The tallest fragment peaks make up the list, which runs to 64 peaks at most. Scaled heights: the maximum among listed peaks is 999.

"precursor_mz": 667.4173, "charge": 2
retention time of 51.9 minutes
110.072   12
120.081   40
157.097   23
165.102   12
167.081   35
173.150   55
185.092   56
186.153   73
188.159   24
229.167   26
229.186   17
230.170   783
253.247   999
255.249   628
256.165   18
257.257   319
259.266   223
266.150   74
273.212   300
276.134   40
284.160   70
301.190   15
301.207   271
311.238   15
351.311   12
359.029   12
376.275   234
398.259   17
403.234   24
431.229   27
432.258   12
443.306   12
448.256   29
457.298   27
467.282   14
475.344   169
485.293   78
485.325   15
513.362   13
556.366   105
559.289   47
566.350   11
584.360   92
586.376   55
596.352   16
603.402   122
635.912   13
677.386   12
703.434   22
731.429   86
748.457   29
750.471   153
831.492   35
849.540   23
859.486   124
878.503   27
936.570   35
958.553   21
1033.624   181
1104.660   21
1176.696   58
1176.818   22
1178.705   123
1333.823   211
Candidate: (tmt)-APSVFQVK(tmt) [0.99]
PTMs: a TMT 6/10/11-plex tag on the N-terminus and a TMT 6/10/11-plex tag on K8 | Monoisotopic mass: 1332.8171 Da | Precursor error: +2.2 ppm | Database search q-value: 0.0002
Interpreted peaks: 376.28 (y1 +K(tmt)), 475.34 (y2 +V), 603.40 (y3 +Q), 750.47 (y4 +F), 849.54 (y5 +V), 936.57 (y6 +S), 1033.62 (y7 +P), 301.21 (b1 +(tmt)-A), 398.26 (b2 +P), 485.29 (b3 +S), 584.36 (b4 +V), 731.43 (b5 +F), 859.49 (b6 +Q), 958.55 (b7 +V), 586.38 (y3-17), 467.28 (b3-18), 566.35 (b4-18), 273.21 (a1), 457.30 (a3), 556.37 (a4), 703.43 (a5), 831.49 (a6), 1333.82 (precursor), 266.15 (int(PSV-18)), 284.16 (int(PSV)), 431.23 (int(PSVF)), 559.29 (int(PSVFQ)), 120.08 (imm. F), 230.17 (tag ion)

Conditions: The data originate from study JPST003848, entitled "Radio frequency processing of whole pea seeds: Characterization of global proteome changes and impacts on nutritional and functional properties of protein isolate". Taxon: Lathyrus oleraceus subsp. oleraceus. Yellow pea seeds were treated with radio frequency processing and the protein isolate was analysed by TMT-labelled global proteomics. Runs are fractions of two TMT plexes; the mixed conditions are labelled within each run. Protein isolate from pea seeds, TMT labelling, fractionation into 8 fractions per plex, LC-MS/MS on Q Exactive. Protease used: trypsin. Spectrometer: Q Exactive.